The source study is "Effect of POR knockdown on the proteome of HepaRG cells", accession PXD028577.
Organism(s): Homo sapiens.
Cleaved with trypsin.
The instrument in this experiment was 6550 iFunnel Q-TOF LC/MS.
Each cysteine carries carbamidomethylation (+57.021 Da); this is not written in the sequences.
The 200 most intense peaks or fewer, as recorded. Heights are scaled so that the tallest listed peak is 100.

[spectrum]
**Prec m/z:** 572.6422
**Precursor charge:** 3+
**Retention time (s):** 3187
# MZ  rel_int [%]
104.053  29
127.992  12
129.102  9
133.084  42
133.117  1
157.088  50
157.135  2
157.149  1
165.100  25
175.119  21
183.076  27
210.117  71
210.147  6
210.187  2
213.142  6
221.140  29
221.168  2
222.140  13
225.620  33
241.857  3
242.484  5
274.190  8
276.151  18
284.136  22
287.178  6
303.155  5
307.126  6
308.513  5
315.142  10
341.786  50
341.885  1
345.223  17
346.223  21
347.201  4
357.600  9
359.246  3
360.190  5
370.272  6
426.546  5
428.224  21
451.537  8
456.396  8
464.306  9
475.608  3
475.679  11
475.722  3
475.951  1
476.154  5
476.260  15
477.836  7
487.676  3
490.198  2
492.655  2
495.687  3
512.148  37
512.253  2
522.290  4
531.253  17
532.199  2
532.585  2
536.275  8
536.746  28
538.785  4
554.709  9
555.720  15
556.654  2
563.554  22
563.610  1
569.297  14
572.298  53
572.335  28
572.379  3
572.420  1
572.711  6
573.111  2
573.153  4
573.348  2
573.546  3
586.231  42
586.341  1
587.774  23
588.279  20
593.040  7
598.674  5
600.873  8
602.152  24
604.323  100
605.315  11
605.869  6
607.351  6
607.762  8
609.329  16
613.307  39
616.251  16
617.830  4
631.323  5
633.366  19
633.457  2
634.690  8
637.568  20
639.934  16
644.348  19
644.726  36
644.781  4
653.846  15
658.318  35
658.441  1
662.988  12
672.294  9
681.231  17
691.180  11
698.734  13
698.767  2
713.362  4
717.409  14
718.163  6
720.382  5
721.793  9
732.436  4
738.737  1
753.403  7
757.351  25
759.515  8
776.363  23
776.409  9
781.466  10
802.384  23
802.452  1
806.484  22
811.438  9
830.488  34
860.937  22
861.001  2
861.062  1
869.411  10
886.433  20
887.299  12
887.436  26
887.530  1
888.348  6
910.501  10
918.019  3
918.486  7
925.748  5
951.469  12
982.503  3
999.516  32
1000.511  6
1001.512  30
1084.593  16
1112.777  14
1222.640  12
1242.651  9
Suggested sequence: WTELGALDILQMLGR
Conf.: 99%
Molecular formula: C77H126N20O22S
Calculated monoisotopic mass: 1714.9076 Da
Explained intensity: 17%
Backbone bonds with an ion: 7 of 14
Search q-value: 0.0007
Neutral mass: 1714.905 Da
Residues the ladder does not order: W1-A6, L7-D8, L13-G14
Peak identities:
104.053: Imm-M
175.119: y1
345.223: y3
476.260: y4
512.253: b4-18
604.323: y5
658.318: b6
717.409: y6
753.403: b7-18
830.488: y7
886.433: b8
999.516: b9
1000.511: b9 isotope
1222.640: b11-18